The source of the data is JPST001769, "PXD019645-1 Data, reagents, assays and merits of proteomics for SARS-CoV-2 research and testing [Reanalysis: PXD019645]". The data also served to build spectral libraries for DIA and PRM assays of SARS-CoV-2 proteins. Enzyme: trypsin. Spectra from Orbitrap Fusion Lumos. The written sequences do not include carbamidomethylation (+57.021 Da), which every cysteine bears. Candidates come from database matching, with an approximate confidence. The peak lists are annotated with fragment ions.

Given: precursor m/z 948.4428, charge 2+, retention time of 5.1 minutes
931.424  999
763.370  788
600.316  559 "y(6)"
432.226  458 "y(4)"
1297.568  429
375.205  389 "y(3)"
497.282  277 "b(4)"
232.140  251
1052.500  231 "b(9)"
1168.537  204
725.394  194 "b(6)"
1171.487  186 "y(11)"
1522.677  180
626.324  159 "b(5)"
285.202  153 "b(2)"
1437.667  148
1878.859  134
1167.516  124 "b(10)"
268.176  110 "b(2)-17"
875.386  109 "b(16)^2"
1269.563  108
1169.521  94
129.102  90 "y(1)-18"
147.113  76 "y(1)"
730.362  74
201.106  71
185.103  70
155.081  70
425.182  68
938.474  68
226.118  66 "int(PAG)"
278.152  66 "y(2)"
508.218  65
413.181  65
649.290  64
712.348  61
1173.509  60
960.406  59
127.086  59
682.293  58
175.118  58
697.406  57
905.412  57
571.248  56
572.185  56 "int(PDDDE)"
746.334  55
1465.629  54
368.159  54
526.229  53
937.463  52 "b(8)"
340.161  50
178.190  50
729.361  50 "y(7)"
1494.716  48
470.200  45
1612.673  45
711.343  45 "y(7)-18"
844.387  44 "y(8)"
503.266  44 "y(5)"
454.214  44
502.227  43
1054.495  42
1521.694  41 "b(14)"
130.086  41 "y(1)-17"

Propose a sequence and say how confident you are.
{"KRPDEVPDDDEPAGPMK": "confident, 99%"}